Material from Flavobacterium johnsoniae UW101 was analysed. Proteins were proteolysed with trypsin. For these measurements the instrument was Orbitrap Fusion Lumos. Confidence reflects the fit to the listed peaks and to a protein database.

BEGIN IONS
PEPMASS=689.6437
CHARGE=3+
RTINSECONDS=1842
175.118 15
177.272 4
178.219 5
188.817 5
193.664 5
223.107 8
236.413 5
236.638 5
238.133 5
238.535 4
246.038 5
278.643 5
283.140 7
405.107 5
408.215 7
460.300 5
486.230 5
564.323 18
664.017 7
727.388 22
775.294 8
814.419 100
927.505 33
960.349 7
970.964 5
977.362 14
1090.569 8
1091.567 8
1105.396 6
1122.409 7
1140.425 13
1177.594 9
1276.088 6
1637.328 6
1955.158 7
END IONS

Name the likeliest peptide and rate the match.
#1 GDKNAC(cam)EDSYISYFNKR (almost certain)

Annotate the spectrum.
| m/z | ion |
|---|---|
| 175.118 | y1 |
| 564.323 | y4 |
| 727.388 | y5 |
| 814.419 | y6 |
| 927.505 | y7 |
| 1090.569 | y8 |
| 1177.594 | y9 |
| 486.230 | b5 |
| 977.362 | b9 |
| 1140.425 | b10 |
| 283.140 | b3-H2O |
| 1122.409 | b10-H2O |
| 405.107 | internal-C(cam)ED |
| 1091.567 | y8 isotope |

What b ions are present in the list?
b5, b9 and b10.